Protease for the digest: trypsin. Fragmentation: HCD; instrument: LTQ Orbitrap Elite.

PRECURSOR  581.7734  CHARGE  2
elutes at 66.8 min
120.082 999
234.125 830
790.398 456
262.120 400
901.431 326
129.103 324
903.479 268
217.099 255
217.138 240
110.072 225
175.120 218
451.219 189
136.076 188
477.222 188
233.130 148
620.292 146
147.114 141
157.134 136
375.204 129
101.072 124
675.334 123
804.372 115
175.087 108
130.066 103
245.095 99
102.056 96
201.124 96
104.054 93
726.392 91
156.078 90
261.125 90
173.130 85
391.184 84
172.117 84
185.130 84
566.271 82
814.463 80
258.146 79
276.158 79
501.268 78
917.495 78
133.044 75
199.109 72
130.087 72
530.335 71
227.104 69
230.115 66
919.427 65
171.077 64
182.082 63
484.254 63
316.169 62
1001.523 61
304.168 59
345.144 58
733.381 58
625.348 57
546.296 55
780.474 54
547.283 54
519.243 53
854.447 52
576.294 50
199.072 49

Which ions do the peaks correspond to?
immonium F (120.082); a2+ (234.125); b2+ (262.120); y7+ (901.431); y1+ (175.120); y7++ (451.219); y5+ (675.334); y6+ (804.372); b2-NH3+ (245.095); immonium E (102.056); y4+ (546.296)

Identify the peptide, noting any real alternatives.
FNPEELEER
ID confidence: confident, 99%

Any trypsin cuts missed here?
No.

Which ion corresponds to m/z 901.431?
Ion y7+ is the peak at m/z 901.431: the last 7 residues (PEELEER), charge 1+.